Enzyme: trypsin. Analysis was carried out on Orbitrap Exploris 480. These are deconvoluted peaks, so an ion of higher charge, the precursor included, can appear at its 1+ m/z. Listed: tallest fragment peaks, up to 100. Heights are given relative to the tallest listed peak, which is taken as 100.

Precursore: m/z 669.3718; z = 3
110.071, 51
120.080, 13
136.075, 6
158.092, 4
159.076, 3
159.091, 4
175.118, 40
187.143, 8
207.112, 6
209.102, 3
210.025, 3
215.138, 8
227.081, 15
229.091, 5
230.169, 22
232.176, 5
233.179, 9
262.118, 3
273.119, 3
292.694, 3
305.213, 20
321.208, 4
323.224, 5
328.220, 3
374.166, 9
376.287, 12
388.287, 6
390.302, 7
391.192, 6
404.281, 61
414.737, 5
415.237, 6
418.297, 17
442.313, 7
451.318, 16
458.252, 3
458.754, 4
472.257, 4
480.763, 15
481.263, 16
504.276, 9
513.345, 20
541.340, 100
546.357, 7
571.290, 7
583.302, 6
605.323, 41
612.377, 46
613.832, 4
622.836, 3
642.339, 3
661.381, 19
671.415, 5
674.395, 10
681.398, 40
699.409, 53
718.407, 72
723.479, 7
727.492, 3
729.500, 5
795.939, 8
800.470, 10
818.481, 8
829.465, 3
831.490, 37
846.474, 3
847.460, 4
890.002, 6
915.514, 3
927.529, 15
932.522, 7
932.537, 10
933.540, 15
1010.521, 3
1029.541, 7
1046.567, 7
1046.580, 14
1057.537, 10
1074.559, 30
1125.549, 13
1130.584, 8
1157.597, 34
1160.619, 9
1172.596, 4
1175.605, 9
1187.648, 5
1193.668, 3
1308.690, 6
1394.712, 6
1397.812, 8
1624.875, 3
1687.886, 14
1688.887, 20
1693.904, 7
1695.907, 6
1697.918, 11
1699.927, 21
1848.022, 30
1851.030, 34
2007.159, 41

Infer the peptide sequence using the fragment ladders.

Precursor neutral mass is 2005.094 Da (m/z 669.3718, charge state 3+).

Series: y; read from: C-terminus; start: water plus a proton (19.018):
y1 175.118: +156.100 = R
y3 391.192: +216.074 = a gap that could be D + T, or E + S
y4 504.276: +113.084 = L/I
y5 605.323: +101.047 = T
y6 718.407: +113.084 = L/I
y7 831.490: +113.083 = L/I
y8 932.537: +101.047 = T
y9 1046.580: +114.043 = N
y10 1160.619: +114.039 = N
y12 1394.712: +234.093 = a gap that could be A + Y, or F + S, or H + P
Remaining mass between the last y ion and MH+: 611.39 = an open gap

b series, read from the N-terminus, beginning at a proton (1.007):
b1 404.281: +403.274 = V with the terminal +304.21
b2 541.340: +137.059 = H
b3 612.377: +71.037 = A
b4 699.409: +87.032 = S
b5 846.474: +147.065 = F
b7 1074.559: +228.085 = a gap that could be M + P, or N + N
b8 1175.605: +101.046 = T

That gives [+304.2071]-VHASFNNTLLTL(216.074 Da)R; these steps do not settle the rest. L stands for leucine or isoleucine, which have the same mass.

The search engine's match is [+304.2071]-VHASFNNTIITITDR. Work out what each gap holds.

216.074 = TD (calculated 216.075)
Calculated mass 2005.092 Da; observed 2005.094 Da.

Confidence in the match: 99%
Explained peaks:
mz,ion
110.071,immonium H
120.080,immonium F
158.092,y1-NH3
159.076,int AS
175.118,y1
187.143,int TI-CO
209.102,int HA
215.138,int TI
229.091,int NN
262.118,int FN
273.119,y2-NH3
305.213,whole tag
328.220,int TII
374.166,y3-NH3
376.287,a1
391.192,y3
404.281,b1
414.737,b5-H2O^2
480.763,b6^2
481.263,b6^2 isotope
504.276,y4
513.345,a2
541.340,b2
605.323,y5
612.377,b3
671.415,a4
681.398,b4-H2O
699.409,b4
718.407,y6
818.481,a5
831.490,y7
846.474,b5
915.514,y8-NH3
932.537,y8
1046.567,a7
1046.580,y9
1057.537,b7-NH3
1074.559,b7
1157.597,b8-H2O
1160.619,y10
1175.605,b8
1394.712,y12
1699.927,b13-NH3